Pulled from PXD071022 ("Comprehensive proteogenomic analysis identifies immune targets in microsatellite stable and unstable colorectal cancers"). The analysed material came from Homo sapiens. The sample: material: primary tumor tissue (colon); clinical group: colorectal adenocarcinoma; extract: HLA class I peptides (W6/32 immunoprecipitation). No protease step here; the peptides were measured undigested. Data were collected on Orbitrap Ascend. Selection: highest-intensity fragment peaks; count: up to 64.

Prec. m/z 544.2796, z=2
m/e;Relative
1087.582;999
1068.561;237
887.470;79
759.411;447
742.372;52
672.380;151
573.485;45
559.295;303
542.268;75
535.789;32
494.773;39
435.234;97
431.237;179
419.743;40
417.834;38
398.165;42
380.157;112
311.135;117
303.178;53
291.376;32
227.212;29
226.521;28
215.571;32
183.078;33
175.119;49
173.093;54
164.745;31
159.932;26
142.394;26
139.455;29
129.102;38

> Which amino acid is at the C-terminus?
Arginine (R)

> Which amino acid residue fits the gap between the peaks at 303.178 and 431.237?
Measured gap 128.059 versus residue mass 128.059: a match to glutamine (Q).

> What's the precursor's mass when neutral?
1086.545 Da, obtained as 2 × (m/z − 1.00728).

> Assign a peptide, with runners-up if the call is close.
EAQSLQQQR
Match probability: 99%

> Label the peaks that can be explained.
175.119 = y1 +R; 303.178 = y2 +Q; 431.237 = y3 +Q; 559.295 = y4 +Q; 672.380 = y5 +L; 759.411 = y6 +S; 887.470 = y7 +Q; 542.268 = y4-NH3; 435.234 = y7-H2O²⁺; 183.078 = b2-H2O; 311.135 = b3-H2O; 398.165 = b4-H2O; 173.093 = a2

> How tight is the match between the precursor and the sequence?
Calculation gives m/z 544.2782, hence an error of +2.6 ppm.

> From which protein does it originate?
Golgin subfamily A member 2 (GOLGA2, Q08379), residues 604 to 612.